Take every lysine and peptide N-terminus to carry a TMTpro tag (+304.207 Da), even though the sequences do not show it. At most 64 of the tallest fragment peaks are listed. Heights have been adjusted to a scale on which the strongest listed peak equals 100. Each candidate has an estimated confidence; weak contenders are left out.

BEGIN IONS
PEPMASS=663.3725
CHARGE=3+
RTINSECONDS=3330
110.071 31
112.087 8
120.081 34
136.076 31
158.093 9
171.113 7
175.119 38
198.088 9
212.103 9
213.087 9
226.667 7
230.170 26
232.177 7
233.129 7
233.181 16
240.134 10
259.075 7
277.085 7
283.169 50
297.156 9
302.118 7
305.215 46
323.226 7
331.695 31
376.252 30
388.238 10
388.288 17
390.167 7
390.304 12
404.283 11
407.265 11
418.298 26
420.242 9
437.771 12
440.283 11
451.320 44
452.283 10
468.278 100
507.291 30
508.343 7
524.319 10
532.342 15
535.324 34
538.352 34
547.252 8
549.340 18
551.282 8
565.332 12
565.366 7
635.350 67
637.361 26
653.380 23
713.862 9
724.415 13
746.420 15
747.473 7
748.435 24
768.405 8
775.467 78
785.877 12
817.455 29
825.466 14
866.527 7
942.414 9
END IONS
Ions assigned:
136.076  imm. Y
305.215  intact tag
407.265  internal-PPIV
440.283  a1
451.320  y1
468.278  b1
538.352  y2
565.332  b2
653.380  y3
724.415  y4
747.473  a4
775.467  b4
825.466  y5
Plausible peptides:
- YPPIVASMTADSK | 0.99
Molecular formula: C77[13C]14H148N16[15N]4O26S
Precursor error: +0.6 ppm
Intensity explained: 34%
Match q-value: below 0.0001
Neutral mass: 1987.096 Da

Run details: The biological material was derived from Homo sapiens. The sample was digested using trypsin. Spectra were recorded on Orbitrap Exploris 480 using HCD fragmentation.